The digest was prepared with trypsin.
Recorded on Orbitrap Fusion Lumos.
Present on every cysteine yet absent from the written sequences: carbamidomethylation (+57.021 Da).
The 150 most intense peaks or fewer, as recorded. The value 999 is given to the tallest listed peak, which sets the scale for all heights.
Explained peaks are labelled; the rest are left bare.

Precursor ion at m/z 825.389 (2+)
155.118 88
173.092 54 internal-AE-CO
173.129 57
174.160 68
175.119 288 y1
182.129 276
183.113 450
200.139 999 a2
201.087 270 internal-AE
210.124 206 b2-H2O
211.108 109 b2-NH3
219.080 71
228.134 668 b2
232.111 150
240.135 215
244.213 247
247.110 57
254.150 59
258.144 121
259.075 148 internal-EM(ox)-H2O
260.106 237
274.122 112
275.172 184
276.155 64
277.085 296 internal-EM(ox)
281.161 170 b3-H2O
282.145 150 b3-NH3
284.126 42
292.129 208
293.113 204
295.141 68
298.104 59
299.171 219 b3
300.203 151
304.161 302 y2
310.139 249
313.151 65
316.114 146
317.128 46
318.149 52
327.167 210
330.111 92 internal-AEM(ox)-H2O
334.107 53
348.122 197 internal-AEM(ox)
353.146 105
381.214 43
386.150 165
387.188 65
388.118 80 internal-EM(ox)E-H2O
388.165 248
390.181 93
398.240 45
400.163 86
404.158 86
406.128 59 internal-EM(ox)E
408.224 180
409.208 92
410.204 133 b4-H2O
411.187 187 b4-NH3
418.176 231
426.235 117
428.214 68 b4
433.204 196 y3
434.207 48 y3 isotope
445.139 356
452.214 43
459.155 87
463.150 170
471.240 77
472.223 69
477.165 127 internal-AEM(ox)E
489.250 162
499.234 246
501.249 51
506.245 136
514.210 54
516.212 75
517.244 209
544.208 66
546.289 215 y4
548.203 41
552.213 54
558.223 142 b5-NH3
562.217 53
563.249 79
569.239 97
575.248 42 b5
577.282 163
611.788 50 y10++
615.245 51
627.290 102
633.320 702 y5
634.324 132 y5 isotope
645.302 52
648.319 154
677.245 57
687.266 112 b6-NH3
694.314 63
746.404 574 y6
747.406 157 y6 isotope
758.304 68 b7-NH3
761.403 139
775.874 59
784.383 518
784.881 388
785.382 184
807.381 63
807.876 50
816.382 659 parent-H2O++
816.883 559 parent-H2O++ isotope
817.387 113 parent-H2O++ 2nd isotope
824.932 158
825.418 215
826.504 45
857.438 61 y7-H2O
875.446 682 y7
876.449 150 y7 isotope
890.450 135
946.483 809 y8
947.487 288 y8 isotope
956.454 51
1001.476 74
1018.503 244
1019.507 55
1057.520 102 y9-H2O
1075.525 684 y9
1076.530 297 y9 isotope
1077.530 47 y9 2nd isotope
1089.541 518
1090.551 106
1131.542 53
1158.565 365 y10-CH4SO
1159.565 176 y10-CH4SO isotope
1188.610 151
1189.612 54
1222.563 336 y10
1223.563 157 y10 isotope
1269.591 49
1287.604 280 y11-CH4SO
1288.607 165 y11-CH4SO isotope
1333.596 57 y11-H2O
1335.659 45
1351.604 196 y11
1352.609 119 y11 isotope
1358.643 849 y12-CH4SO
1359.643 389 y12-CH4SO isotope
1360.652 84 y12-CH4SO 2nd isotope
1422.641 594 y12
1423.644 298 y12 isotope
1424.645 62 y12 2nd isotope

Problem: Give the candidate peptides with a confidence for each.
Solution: QVAEM(ox)EAELSIEER
Chance of being right: 0.99